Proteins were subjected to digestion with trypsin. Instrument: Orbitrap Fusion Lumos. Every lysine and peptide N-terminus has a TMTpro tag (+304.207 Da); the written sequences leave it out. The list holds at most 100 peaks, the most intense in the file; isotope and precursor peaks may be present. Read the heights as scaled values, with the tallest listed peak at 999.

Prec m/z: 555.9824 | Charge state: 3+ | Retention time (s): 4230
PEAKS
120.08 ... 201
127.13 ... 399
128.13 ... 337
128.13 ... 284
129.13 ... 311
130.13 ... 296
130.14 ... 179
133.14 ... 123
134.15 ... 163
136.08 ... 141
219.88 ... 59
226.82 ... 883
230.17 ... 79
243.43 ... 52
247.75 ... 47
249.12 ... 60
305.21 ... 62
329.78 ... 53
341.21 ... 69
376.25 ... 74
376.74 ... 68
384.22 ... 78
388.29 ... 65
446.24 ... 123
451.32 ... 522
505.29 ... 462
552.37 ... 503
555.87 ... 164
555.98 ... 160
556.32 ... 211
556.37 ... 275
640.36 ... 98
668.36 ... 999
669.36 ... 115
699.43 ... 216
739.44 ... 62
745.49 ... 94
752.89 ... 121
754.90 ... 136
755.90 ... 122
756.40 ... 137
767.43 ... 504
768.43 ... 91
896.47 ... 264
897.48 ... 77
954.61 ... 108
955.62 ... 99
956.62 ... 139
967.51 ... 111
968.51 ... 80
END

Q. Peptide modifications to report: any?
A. No, there is none to report.

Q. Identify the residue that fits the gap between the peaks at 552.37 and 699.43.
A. The spacing comes out at 147.06. That corresponds to phenylalanine (F), residue mass 147.07.

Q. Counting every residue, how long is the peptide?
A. The peptide has 9 residues.

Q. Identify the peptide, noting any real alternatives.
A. AEYVEAFTK - 99%

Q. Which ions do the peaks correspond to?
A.
b3+ 668.36
y1+ 451.32
b4+ 767.43
y2+ 552.37
b2+ 505.29
reporter ion 127.13
reporter ion 128.13
reporter ion 129.13
reporter ion 130.13
reporter ion 128.13
b5+ 896.47
y3+ 699.43
prec+++ M+1 556.32
imm. F 120.08
reporter ion 130.14
reporter ion 134.15
prec+++ 555.98
imm. Y 136.08
reporter ion 133.14
b3+ M+1 669.36
b6+ 967.51
a3+ 640.36
b4+ M+1 768.43
b6+ M+1 968.51
b1+ 376.25
y3-H2O++ 341.21
y4-H2O++ 376.74
tag ion 305.21
internal FT 249.12